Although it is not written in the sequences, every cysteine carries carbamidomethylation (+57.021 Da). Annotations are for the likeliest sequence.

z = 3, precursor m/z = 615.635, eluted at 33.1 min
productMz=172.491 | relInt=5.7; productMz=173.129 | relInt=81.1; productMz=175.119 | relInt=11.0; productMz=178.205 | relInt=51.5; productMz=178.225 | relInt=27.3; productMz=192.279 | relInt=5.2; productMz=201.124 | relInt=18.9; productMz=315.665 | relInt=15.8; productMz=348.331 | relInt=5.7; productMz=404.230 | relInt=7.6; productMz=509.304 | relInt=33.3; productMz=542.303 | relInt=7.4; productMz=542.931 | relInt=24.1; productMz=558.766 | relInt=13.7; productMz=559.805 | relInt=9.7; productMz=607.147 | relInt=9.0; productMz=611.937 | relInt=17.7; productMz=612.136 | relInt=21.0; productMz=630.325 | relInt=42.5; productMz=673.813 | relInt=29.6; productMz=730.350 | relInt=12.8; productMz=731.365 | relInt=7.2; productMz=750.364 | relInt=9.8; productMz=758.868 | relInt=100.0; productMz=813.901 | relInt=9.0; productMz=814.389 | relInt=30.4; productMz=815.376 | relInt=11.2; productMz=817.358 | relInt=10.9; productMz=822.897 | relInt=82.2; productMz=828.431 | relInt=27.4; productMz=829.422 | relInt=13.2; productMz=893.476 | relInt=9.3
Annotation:
758.868,y13++
822.897,y14++
173.129,a2
630.325,y5
814.389,y14-NH3++
673.813,y11++
828.431,y7
201.124,b2
315.665,y5++
730.350,y12++
175.119,y1
750.364,y13-NH3++
813.901,y14-H2O++
404.230,y3
731.365,y6
Putative peptide: SLQGICSRDPTPEQTR (prob. 0.99)
Mods: only the fixed ones
Theoretical neutral mass: 1843.8847 Da
Intensity explained: 64%
Bonds covered: 9 of 15

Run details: Species sampled: Macaca mulatta. The digesting enzyme was trypsin. Instrument = Orbitrap Fusion Lumos; fragmentation = HCD.